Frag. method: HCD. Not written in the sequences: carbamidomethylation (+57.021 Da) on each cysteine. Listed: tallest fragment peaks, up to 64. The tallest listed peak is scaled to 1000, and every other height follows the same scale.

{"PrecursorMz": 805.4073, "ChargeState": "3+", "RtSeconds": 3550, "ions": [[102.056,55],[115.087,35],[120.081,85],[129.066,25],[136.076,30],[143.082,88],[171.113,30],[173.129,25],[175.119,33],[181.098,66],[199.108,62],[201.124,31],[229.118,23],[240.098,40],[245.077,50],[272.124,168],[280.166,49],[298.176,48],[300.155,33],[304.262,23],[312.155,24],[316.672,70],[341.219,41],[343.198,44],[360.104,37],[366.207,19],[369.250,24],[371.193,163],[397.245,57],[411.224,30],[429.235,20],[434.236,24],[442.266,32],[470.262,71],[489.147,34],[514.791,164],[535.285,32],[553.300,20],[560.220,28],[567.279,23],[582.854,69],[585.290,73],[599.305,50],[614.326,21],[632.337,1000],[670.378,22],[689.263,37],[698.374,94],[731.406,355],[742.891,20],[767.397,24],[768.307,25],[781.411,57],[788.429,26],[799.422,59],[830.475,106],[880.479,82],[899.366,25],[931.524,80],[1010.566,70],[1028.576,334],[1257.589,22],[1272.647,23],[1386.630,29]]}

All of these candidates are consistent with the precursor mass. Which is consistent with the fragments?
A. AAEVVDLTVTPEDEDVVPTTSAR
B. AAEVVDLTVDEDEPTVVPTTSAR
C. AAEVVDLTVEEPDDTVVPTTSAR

Answer: B
Ion matches (b and y): 15 for A, 21 for B and 16 for C.

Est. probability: 99%
Peak assignments: 102.056 [E immonium], 115.087 [a2+], 143.082 [b2+], 171.113 [internal PT-CO], 173.129 [internal TV-CO], 175.119 [y1+], 181.098 [internal PT-H2O], 199.108 [internal PT], 201.124 [internal TV], 229.118 [internal EV], 245.077 [internal DE], 272.124 [b3+], 280.166 [internal PTV-H2O], 298.176 [internal PTV], 300.155 [internal AEV], 316.672 [y6++], 343.198 [a4+], 360.104 [internal DED], 366.207 [y7++], 371.193 [b4+], 397.245 [internal PTVV], 429.235 [internal VDLT], 434.236 [y4+], 442.266 [a5+], 470.262 [b5+], 489.147 [internal DEDE], 514.791 [y10++], 535.285 [y5+], 567.279 [b6-H2O+], 585.290 [b6+], 614.326 [y6-H2O+], 632.337 [y6+], 670.378 [a7+], 698.374 [b7+], 731.406 [y7+], 781.411 [b8-H2O+], 799.422 [b8+], 830.475 [y8+], 880.479 [b9-H2O+], 931.524 [y9+], 1010.566 [y10-H2O+], 1028.576 [y10+], 1257.589 [b12+], 1272.647 [y12+], 1386.630 [b13+]